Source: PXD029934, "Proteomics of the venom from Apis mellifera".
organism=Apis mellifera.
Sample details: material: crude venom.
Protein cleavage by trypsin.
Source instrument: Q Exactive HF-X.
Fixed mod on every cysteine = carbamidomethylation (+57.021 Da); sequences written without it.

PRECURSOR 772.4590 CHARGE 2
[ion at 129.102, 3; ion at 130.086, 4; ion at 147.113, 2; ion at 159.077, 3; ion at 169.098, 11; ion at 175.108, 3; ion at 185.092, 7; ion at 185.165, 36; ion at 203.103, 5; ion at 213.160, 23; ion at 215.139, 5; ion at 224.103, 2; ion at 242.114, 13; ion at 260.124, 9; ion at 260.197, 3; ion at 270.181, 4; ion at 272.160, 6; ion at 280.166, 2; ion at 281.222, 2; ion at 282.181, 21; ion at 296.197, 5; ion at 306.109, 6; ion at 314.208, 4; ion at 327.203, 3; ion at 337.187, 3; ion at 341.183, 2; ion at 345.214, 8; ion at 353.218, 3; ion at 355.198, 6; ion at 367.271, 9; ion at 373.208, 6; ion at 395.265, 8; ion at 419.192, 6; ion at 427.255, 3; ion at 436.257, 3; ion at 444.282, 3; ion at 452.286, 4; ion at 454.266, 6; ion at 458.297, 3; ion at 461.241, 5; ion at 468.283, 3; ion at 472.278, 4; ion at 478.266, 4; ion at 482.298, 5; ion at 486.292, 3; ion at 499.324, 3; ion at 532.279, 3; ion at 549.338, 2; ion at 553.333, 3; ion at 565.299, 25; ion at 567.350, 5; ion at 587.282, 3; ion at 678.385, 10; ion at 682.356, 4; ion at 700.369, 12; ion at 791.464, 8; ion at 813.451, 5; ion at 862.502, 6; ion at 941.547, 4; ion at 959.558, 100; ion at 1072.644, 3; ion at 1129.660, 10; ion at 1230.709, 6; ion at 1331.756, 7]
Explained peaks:
- y1, 147.11
- y2, 260.20
- y3, 478.27
- y4, 565.30
- y5, 678.39
- y6, 791.46
- y7, 862.50
- y8, 959.56
- y9, 1072.64
- y10, 1129.66
- y11, 1230.71
- y12, 1331.76
- b2, 213.16
- b3, 314.21
- b5, 472.28
- y1-H2O, 129.10
- y1-NH3, 130.09
- y3-NH3, 461.24
- y8-H2O, 941.55
- b3-H2O, 296.20
- b5-H2O, 454.27
- b6-H2O, 567.35
- a2, 185.17
- a5, 444.28
- internal-TG, 159.08
- internal-PA, 169.10
- internal-TT-CO, 175.11
- internal-TT-H2O, 185.09
- internal-TT, 203.10
- internal-LT, 215.14
- internal-TTG-H2O, 242.11
- internal-TTG, 260.12
- internal-TGL, 272.16
- internal-LPA, 282.18
- internal-SW(+31.99), 306.11
- internal-LTTG, 373.21
- internal-LPAL, 395.27
- internal-ISW(+31.99), 419.19
- internal-PALIS, 482.30
- internal-LISW(+31.99), 532.28
- internal-PALISW(+31.99), 700.37
Call: VLTTGLPALISW(+31.99)IK
Estimated confidence: 0.90
Modified residues: dioxidation on W12 | Explained intensity: 83% | Backbone bonds with an ion: 12 of 13 | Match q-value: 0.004 | Protein: Melittin (MELT, P01501) | Residues: 51-64 | Protein's organism: Apis mellifera | Observed mass: 1542.903 Da | Residues whose order the peaks leave open: V1-L2